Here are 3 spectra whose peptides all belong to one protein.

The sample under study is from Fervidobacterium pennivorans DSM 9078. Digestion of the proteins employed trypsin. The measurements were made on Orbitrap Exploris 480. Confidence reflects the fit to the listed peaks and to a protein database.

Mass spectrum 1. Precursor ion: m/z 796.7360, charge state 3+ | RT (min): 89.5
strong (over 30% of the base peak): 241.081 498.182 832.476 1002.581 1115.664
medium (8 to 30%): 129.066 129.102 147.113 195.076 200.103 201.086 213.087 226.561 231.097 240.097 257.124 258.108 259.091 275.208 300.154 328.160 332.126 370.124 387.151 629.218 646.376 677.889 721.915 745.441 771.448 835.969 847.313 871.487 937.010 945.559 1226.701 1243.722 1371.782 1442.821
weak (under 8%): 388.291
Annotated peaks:
129.102  y1-H2O+
147.113  y1+
200.103  int AQ
201.086  int AE
231.097  a2+
240.097  int EQ-H2O
241.081  b2-H2O+
257.124  int QQ
258.108  int EQ
259.091  b2+
275.208  y2+
300.154  int AEV
328.160  int AQQ
332.126  int MAE
370.124  b3-H2O+
387.151  int EEQ
388.291  y3+
498.182  b4-H2O+
629.218  b5-H2O+
646.376  y5+
721.915  y13++
745.441  y6+
771.448  y14++
832.476  y7+
835.969  y15++
847.313  b7+
871.487  y16++
937.010  y17++
945.559  y8+
1002.581  y9+
1115.664  y10+
1226.701  y11-NH3+
1243.722  y11+
1371.782  y12+
1442.821  y13+
Assignment: EEEQMAEVAQQIGISVEELKK (firm)

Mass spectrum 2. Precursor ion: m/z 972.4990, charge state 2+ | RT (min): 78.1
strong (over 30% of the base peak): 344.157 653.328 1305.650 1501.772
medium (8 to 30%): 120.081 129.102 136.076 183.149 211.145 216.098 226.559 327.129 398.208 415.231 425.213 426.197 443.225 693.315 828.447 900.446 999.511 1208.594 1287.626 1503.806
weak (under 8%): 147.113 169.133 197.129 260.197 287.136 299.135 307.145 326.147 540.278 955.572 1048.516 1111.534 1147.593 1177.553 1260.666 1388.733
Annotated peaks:
120.081  immonium F
129.102  y1-H2O+
147.113  y1+
169.133  int VP-CO
197.129  int VP
216.098  b2+
287.136  b3+
307.145  y2+
326.147  b4-H2O+
327.129  b4-NH3+
344.157  b4+
415.231  a5+
425.213  b5-H2O+
426.197  b5-NH3+
443.225  b5+
540.278  b6+
653.328  y12++
1208.594  y11+
1305.650  y12+
1501.772  y14+
Assignment: TNAGVPVPPGFTISAEVC(cam)K (firm)

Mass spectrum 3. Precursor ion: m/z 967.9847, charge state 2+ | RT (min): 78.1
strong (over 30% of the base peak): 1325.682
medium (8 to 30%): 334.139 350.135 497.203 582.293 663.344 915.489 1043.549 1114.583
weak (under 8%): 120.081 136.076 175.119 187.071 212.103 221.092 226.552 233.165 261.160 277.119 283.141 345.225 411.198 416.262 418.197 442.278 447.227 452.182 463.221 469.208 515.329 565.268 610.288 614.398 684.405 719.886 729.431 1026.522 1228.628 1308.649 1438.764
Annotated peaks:
120.081  immonium F
136.076  immonium Y
175.119  y1+
187.071  int GE
212.103  int PN
221.092  b2+
233.165  int FL-CO
261.160  int FL
277.119  int EF
283.141  int PNA
334.139  int GEF
345.225  y3+
350.135  b3+
411.198  int PNAQ
416.262  y4+
447.227  int GEFL
469.208  a4+
497.203  b4+
515.329  y5+
582.293  a5+
610.288  b5+
614.398  y6+
663.344  y13++
719.886  y14++
729.431  y7+
915.489  y9+
1026.522  y10-NH3+
1043.549  y10+
1114.583  y11+
1228.628  y12+
1308.649  y13-NH3+
1325.682  y13+
1438.764  y14+
Assignment: YGEFLPNAQGEDVVAGIR (firm)

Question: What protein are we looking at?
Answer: Pyruvate, phosphate dikinase (Ferpe_0884, H9UBV4).

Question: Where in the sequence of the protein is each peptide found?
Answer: TNAGVPVPPGFTISAEVCK (35-53), YGEFLPNAQGEDVVAGIR (274-291), EEEQMAEVAQQIGISVEELKK (636-656).

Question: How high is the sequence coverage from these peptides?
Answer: 7% (58 of 881 residues).